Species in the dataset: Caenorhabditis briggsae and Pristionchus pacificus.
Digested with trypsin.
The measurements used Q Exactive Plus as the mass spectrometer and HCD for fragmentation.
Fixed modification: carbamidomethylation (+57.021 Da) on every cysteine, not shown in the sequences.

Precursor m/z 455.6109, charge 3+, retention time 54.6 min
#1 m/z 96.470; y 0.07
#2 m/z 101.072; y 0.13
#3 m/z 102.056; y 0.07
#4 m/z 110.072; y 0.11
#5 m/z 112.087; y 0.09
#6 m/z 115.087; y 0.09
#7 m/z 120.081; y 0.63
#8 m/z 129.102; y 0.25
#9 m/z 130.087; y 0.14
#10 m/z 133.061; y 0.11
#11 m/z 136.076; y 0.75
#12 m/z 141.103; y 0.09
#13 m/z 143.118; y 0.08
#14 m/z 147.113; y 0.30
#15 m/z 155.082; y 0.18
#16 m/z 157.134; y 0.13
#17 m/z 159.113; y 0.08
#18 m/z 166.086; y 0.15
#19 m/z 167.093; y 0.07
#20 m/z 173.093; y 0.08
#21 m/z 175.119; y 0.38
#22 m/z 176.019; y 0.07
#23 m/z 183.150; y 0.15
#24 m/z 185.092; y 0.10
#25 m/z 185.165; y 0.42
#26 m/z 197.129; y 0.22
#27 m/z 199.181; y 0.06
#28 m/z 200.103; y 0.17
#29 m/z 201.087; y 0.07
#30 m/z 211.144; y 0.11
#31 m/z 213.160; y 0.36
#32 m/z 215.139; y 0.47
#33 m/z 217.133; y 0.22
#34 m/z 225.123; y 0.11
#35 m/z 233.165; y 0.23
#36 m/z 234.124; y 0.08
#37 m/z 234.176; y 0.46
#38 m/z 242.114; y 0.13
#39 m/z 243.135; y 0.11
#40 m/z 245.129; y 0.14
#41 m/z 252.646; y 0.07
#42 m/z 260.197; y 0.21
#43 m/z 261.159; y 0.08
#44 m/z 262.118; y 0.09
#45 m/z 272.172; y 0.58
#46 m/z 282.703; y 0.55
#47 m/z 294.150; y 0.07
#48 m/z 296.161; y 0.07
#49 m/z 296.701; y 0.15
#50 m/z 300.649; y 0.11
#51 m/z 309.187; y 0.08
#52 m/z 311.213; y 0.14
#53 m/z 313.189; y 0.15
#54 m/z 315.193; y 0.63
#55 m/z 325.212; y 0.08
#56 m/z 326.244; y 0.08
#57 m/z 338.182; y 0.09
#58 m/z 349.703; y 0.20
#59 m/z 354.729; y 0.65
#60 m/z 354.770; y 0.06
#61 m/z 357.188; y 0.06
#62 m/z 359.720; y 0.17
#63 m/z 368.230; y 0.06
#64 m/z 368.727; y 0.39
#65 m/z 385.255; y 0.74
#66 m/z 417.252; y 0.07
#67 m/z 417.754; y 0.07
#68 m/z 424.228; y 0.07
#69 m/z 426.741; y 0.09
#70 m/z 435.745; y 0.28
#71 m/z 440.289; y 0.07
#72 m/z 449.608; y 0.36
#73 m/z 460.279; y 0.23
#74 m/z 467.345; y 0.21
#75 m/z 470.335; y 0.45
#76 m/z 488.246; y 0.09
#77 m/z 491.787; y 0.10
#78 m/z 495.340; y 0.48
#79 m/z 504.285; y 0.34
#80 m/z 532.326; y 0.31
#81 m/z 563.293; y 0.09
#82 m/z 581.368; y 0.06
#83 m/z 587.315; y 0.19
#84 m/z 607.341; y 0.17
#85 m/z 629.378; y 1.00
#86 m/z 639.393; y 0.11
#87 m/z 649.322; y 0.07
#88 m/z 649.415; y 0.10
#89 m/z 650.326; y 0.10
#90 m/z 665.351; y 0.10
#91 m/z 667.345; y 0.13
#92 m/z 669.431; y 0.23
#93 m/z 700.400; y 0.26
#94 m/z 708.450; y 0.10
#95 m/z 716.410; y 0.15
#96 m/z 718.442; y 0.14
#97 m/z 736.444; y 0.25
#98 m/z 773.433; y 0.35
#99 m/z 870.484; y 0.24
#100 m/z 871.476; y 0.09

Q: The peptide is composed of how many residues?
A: Its length is 12 residues.

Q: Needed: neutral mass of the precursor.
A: 1363.811 Da = 3 × (m/z − 1.00728).

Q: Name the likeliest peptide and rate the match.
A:
1. RKPLPGSPFPLR - very strong

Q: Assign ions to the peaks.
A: 629.378: y5; 385.255: y3; 120.081: immonium F; 315.193: y5(2+); 495.340: b4; 368.727: b7(2+); 175.119: y1; 449.608: parent-H2O(3+); 773.433: y7; 532.326: y4; 435.745: y8(2+); 736.444: b7; 870.484: y8; 467.345: a4; 349.703: y6-H2O(2+); 359.720: b7-H2O(2+); 716.410: y6; 296.701: b5(2+); 718.442: b7-H2O; 242.114: internal PGS; 708.450: a7; 649.415: b6; 112.087: immonium R-NH3; 426.741: y8-H2O(2+); 325.212: b6(2+); 417.754: b8(2+) iso1; 417.252: b8(2+); 368.230: y3-NH3